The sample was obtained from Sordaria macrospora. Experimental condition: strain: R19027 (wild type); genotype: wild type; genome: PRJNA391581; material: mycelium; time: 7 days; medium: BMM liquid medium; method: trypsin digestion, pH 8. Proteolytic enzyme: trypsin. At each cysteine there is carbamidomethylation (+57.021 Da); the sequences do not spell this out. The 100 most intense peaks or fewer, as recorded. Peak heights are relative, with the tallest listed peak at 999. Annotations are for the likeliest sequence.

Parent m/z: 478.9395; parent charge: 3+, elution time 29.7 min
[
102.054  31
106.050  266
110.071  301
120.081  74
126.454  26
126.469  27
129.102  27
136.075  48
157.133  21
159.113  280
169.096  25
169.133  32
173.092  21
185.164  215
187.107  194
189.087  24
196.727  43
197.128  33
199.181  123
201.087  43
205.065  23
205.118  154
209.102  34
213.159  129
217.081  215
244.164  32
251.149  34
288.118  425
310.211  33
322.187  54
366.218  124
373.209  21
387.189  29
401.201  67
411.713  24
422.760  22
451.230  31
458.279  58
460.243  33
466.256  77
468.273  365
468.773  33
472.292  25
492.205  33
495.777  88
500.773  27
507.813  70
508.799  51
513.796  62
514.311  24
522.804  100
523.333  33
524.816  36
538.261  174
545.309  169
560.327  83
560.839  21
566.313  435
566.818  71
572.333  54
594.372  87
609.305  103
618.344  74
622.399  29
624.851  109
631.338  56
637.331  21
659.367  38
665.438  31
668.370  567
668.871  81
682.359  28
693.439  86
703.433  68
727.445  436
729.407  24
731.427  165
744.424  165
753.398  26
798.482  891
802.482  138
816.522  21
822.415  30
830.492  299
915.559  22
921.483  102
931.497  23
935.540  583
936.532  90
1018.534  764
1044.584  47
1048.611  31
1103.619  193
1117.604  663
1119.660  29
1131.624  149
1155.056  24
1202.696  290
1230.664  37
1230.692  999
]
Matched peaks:
106.050,y1 +S
205.118,y2 +V
727.445,y7
798.482,y8 +A
935.540,y9 +H
468.273,y9^2+
1048.611,y10 +L
524.816,y10^2+
1119.660,y11 +A
560.327,y11^2+
624.851,y12^2+ +E
668.370,y13^2+ +S
187.107,b2 +VS
387.189,b4 +EA
637.331,b6 +LH
921.483,b9 +AGR
1018.534,b10 +P
1117.604,b11 +V
1230.692,b12 +I
659.367,y13-H2O^2+
169.096,b2-H2O
500.773,b10-H2O^2+
159.113,a2
1202.696,a12
169.133,PV-CO internal
173.092,EA-CO internal
185.164,VI-CO internal
189.087,SE-CO internal
197.128,PV internal
201.087,EA internal
209.102,HA internal
213.159,VI internal
217.081,SE internal
251.149,LH internal
288.118,SEA internal
310.211,PVI internal
322.187,ALH internal
401.201,SEAL internal
451.230,EALH internal
102.054,imm. E
110.071,imm. H
468.773,y9^2+ M+1
668.871,y13^2+ M+1
Suggested sequence: VSEALHAGRPVIVS
Confidence: 0.99
Not ruled out: none in contention
Modified residues: none | Calculated monoisotopic mass: 1433.7991 Da | Share of listed intensity explained: 68% | Backbone bonds with an ion: 12 of 13 | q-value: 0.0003 | Measured neutral mass: 1433.797 Da | Cleavage: one end was not made by the enzyme